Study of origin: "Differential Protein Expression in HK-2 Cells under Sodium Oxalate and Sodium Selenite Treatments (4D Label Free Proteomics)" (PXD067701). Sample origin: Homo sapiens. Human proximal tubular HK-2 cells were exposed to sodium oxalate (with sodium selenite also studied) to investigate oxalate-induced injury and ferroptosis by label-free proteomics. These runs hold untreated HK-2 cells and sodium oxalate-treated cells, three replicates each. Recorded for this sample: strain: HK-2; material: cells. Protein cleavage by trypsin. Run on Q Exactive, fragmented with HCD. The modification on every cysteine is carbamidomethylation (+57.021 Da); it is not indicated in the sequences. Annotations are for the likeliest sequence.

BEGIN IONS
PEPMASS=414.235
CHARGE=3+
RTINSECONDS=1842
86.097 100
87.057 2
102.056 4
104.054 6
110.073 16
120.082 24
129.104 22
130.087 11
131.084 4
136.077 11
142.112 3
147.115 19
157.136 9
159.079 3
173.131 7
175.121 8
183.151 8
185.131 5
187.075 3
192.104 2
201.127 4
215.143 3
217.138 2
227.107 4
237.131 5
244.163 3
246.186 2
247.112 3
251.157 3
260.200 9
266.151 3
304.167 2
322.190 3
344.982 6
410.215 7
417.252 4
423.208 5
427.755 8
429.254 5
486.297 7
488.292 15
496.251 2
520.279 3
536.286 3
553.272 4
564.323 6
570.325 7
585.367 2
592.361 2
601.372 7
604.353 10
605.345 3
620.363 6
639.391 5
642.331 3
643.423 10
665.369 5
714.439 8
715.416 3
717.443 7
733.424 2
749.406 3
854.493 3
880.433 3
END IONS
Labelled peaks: 86.10 immonium L/I; 102.06 immonium E; 104.05 immonium M; 110.07 immonium H; 129.10 y1-H2O+; 130.09 y1-NH3+; 131.08 a2+; 147.12 y1+; 159.08 b2+; 187.08 GE internal; 260.20 y2+; 427.76 y8++; 570.33 y11++; 604.35 y6+; 717.44 y7+; 854.49 y8+
Proposed sequence: TGEVHIGGVMLK (very strong)
Molecular formula: C54H93N15O16S
Calculated mass: 1239.6645 Da
Cleavages seen: 7 of 11
Protein: Fermitin family homolog 2 (FERMT2, Q96AC1)
Stretches of unproven order: E3-V4, G7-M10